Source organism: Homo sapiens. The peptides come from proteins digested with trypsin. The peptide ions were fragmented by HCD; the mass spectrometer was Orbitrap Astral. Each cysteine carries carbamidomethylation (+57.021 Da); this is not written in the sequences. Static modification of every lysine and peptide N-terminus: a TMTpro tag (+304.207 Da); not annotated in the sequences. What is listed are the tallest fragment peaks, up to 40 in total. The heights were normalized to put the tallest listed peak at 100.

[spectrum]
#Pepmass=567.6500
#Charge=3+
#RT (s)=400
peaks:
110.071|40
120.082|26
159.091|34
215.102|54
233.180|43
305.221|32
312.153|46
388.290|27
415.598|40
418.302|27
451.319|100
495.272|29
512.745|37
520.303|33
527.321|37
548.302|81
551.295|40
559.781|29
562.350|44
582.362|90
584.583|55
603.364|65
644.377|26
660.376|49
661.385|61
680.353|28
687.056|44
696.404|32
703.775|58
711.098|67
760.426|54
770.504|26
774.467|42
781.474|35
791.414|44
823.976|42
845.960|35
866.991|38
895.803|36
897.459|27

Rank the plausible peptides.
NELLESEMK
Confidence: near certain
Close rivals: none close

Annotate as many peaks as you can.
451.319  y1
582.362  y2
548.302  b2
661.385  b3
774.467  b4
520.303  a2

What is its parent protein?
Golgin subfamily B member 1 (GOLGB1, Q14789), residues 1951 to 1959.

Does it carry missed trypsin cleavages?
Zero missed sites.